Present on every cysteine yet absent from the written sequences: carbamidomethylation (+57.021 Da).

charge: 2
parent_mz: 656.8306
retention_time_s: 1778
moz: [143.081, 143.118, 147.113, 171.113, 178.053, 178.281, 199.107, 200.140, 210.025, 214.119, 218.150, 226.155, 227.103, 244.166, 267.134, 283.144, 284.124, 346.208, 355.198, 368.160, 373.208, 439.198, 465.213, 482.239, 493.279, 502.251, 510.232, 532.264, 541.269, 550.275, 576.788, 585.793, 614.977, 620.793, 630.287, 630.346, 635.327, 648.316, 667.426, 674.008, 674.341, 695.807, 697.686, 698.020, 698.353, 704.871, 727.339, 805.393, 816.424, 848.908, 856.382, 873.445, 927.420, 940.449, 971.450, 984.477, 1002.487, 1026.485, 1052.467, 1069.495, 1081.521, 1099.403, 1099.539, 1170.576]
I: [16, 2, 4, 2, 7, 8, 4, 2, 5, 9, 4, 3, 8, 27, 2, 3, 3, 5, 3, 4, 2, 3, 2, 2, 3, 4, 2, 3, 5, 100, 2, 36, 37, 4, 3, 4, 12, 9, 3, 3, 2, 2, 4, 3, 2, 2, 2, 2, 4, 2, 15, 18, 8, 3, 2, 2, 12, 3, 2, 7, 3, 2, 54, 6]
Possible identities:
- [+43.0058]-VAPEGWKEEPK, 85%
Modified residues: carbamylation on the N-terminus | Calculated monoisotopic mass: 1311.6459 Da | Stretches of unproven order: none
Fragment annotation: 147.113 (y1); 244.166 (y2); 373.208 (y3); 502.251 (y4); 630.346 (y5); 816.424 (y6); 873.445 (y7); 1002.487 (y8); 1099.539 (y9); 550.275 (y9^2); 1170.576 (y10); 585.793 (y10^2); 143.081 (b1); 214.119 (b2); 940.449 (b8); 1069.495 (b9); 226.155 (y2-18); 355.198 (y3-18); 984.477 (y8-18); 1081.521 (y9-18); 541.269 (y9-18^2); 576.788 (y10-18^2); 1052.467 (b9-17); 648.316 (precursor-17^2); 199.107 (int(PE-28)); 227.103 (int(PE)); 284.124 (int(PEG)); 727.339 (int(PEGWKE))

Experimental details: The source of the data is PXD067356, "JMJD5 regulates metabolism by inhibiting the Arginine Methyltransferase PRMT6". Species listed for the study: Homo sapiens and Mus musculus. Conditions of this sample: genotype: JMJD5 wild type. Proteolysis was carried out with trypsin. Recorded with HCD fragmentation (instrument: Orbitrap Fusion Lumos).